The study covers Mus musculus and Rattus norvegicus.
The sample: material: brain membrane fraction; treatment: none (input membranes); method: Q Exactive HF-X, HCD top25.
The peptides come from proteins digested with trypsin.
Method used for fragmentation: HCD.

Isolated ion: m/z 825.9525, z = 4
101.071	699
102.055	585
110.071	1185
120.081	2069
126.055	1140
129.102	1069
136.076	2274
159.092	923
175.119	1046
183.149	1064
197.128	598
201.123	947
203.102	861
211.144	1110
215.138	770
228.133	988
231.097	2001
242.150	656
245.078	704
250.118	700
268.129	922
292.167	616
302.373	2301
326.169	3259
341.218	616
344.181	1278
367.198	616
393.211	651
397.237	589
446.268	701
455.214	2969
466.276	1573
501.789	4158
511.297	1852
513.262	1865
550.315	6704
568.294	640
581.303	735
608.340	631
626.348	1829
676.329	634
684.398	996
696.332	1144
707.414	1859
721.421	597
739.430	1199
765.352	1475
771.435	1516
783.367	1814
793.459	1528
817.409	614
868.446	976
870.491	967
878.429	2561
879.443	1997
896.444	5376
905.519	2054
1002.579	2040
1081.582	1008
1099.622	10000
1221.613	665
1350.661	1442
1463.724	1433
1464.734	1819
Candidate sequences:
1. HGLSSVDSLPLDELPSTVQLLPPPTPVPAPAR | 90%
Chemical formula: C149H242N38O46; Monoisotopic mass: 3299.7765 Da; Intensity explained: 71%; Backbone bonds with an ion: 13 of 31; Protein's organism: Mus musculus; Order not shown by the fragments: H1-V6, P10-D12, P15-L21, P24-T25, P26-V27, P28-A31
What each peak is: immonium Q 101.071; immonium E 102.055; immonium H 110.071; y1 175.119; internal-LP-28 183.149; internal-PV 197.128; internal-LS 201.123; internal-LP 211.144; internal-VQ 228.133; internal-QL 242.150; internal-DE 245.078; internal-PPP 292.167; internal-PLD 326.169; internal-VQL 341.218; internal-PPPT 393.211; internal-PLDE 455.214; y10(2+) 501.789; y5 511.297; internal-PSTVQ 513.262; y11(2+) 550.315; internal-PLDEL 568.294; b6 581.303; internal-PSTVQL 626.348; b7 696.332; y7 707.414; b8-18 765.352; b8 783.367; a9 868.446; b9-18 878.429; b9-18 M+1 879.443; b9 896.444; y9 905.519; y10 1002.579; y11 1099.622; b12 1221.613; b13 1350.661; b14 1463.724; b14 M+1 1464.734